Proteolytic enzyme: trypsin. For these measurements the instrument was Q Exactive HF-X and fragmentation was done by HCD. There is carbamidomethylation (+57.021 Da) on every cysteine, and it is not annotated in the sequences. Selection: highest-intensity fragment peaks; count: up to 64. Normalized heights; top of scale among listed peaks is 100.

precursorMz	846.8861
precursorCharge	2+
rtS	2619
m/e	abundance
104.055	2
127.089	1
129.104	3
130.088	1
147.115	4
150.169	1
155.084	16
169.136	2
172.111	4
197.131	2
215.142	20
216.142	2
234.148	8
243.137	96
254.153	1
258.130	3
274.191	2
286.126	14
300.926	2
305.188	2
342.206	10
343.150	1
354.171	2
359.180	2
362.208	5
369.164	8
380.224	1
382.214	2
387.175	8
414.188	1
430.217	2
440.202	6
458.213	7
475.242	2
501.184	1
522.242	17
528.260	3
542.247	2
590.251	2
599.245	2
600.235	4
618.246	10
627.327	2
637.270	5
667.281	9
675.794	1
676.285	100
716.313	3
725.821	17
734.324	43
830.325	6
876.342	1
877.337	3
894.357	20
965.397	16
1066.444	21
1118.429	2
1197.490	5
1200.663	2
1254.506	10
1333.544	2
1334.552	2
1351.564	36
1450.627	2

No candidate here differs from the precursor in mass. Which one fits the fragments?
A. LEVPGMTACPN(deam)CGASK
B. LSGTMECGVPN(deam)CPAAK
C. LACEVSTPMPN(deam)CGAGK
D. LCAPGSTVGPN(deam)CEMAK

A.

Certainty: confident
Peak assignments: {"676.285": "y13++", "243.137": "b2", "734.324": "y7", "1351.564": "y13", "1066.444": "y10", "894.357": "y8", "215.142": "a2", "522.242": "y5", "725.821": "y14++", "965.397": "y9", "155.084": "internal-PG", "286.126": "internal-PGM", "1254.506": "y12", "342.206": "b3", "618.246": "internal-PGMTAC", "667.281": "y13-H2O++", "234.148": "y2", "387.175": "internal-PGMT", "458.213": "internal-PGMTA", "637.270": "y6", "362.208": "y4", "1197.490": "y11", "147.115": "y1", "129.104": "y1-H2O", "716.313": "y7-H2O", "877.337": "y8-NH3", "627.327": "b6", "1334.552": "y13-H2O iso1", "104.055": "Imm-M", "1333.544": "y13-H2O", "305.188": "y3", "169.136": "internal-VP-CO", "1450.627": "y14", "197.131": "internal-VP", "599.245": "y11++", "876.342": "y8-H2O", "254.153": "internal-VPG", "127.089": "internal-PG-CO", "501.184": "internal-PN(deam)CGA", "130.088": "y1-NH3"}